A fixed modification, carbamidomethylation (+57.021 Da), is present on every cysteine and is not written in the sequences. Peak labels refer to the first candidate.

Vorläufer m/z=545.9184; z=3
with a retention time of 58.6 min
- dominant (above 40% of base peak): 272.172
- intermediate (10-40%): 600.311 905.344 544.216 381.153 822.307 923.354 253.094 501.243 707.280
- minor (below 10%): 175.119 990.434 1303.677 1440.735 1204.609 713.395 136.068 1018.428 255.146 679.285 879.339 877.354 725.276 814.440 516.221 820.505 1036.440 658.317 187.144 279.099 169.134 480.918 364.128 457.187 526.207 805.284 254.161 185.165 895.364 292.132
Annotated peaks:
175.119,y1 +R
272.172,y2 +P
501.243,y4 +ND
600.311,y5 +V
713.395,y6 +I
814.440,y7 +T
253.094,b2 +DH
381.153,b3 +Q
544.216,b4 +Y
707.280,b5 +Y
822.307,b6 +D
923.354,b7 +T
1036.440,b8 +I
254.161,y2-H2O
255.146,y2-NH3
364.128,b3-NH3
526.207,b4-H2O
805.284,b6-NH3
905.344,b7-H2O
1018.428,b8-H2O
516.221,a4
679.285,a5
895.364,a7
279.099,int YD
292.132,int QY
Matches:
- DHQYYDTIVNDPR: confident, 99%
PTMs: none; Theoretical neutral mass: 1634.7325 Da; Order not fixed by the main ion series: D1-H2, N10-D11

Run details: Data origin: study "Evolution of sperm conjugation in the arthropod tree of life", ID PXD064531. Sample details: organism: Cuerna striata; material: spermatostyles (pooled from several males); extract: SDS-PAGE gel slice, in-gel tryptic digest; fraction: gel slice 3. Peptides were generated by digestion with trypsin. Acquired on Orbitrap Fusion Lumos.